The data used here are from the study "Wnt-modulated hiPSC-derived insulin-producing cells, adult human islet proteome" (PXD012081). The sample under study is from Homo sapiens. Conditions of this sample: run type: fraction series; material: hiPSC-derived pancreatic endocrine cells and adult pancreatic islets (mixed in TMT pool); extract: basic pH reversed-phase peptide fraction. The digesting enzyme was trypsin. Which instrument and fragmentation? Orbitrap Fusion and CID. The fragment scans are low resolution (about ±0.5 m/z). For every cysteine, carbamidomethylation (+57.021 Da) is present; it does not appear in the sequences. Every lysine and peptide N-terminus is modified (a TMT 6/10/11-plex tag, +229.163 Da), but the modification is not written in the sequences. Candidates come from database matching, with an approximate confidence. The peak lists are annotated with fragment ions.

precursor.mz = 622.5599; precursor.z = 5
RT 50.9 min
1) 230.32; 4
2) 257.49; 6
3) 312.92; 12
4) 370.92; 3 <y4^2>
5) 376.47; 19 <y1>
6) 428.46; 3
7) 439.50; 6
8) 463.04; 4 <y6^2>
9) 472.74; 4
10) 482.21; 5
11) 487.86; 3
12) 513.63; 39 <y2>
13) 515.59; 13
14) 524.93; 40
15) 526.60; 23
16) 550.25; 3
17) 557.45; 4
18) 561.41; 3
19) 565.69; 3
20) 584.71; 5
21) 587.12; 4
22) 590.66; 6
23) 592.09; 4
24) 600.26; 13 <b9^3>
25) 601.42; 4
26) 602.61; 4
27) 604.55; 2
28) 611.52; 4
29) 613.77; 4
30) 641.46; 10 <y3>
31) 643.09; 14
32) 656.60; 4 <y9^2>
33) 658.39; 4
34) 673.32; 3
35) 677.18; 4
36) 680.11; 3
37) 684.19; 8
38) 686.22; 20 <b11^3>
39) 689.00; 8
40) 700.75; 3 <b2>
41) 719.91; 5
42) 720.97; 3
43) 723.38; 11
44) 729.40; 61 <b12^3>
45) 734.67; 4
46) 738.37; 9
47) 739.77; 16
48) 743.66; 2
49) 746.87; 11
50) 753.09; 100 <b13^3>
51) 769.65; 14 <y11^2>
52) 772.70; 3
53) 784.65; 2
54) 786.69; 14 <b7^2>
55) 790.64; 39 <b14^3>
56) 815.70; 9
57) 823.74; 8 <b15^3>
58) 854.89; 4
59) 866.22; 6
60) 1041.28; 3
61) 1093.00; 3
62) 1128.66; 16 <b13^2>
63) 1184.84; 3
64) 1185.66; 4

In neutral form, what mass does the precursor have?
It comes to 3107.763 Da, via (m/z − 1.00728) × 5.

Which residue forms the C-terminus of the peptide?
Residue: lysine (K).

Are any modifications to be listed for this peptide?
None to report.

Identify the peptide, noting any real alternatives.
LKKEEQQPEEEEALVQHK (confidence 0.99)

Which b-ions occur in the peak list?
b2, b7, b9, b11, b12, b13, b14 and b15.

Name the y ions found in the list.
y1, y2, y3, y4, y6, y9 and y11.